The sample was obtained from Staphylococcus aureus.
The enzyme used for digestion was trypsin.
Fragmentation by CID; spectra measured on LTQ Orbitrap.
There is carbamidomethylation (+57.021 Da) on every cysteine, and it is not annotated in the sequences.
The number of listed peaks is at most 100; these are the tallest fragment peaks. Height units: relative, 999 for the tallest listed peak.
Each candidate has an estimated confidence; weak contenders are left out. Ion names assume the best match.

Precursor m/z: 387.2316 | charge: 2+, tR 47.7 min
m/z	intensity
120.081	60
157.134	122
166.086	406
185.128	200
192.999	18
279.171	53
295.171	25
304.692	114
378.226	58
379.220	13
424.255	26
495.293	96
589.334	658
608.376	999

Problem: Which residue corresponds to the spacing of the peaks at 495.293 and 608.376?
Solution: The peaks are 113.083 apart, matching leucine or isoleucine (L/I) with residue mass 113.084.

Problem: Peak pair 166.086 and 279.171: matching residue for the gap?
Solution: The distance between the peaks is 113.085, which fits the residue mass of leucine or isoleucine (L/I), 113.084.

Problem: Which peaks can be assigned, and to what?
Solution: 608.38 b6; 589.33 y5; 166.09 y1; 185.13 b2; 157.13 a2; 495.29 b5; 120.08 F immonium; 378.23 precursor-H2O++; 279.17 y2; 424.26 int IPNV

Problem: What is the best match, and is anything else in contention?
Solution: AIPNVLF, 90%

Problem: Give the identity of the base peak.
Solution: Identity of m/z 608.376: b6 - the first 6 residues (AIPNVL), charge 1+.

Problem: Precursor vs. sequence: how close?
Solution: The calculated m/z equals 387.2314; accordingly, the error equals +0.4 ppm.